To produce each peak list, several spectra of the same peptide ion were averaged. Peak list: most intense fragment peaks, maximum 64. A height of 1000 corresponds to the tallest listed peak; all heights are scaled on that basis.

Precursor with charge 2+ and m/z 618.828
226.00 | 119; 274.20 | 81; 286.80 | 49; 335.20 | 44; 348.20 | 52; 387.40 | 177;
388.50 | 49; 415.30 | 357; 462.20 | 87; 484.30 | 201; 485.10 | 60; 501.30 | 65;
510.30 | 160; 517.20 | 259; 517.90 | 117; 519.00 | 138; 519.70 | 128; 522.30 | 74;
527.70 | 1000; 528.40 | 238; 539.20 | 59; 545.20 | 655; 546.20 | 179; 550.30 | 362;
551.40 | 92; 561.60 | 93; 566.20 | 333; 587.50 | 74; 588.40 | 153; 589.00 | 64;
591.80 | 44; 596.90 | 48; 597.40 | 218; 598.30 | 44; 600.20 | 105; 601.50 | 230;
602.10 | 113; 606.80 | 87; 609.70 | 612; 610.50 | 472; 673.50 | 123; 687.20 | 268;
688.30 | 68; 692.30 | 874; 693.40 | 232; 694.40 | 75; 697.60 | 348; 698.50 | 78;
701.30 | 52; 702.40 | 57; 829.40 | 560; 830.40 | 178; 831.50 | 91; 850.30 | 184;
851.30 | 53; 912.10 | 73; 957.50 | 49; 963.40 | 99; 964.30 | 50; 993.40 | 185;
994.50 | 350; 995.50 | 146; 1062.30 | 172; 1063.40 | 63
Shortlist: {"Q[Gln->pyro-Glu]APQHAAYLVR": "99%"}
Mods: cyclisation to pyroglutamate on Q1; Chemical formula: C56H85N17O15; Intensity explained: 52%; Protein: Guanosine-5'-triphosphate,3'-diphosphate pyrophosphatase (gppA, P25552); Location: 372-382; Protein's organism: Escherichia coli
Assignments: 274.20 y2, 550.30 y4, 692.30 y6, 829.40 y7, 415.30 y7²⁺, 957.50 y8, 527.70 y9²⁺, 545.20 b5, 687.20 b7, 850.30 b8, 963.40 b9, 517.20 a5, 609.70 precursor-H2O²⁺, 546.20 b5 iso1, 551.40 y4 iso1, 688.30 b7 iso1, 693.40 y6 iso1, 830.40 y7 iso1, 851.30 b8 iso1, 964.30 b9 iso1

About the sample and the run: The sample is from Escherichia coli. MS/MS fragmentation: CID. Fragment m/z values are accurate only to about 0.5.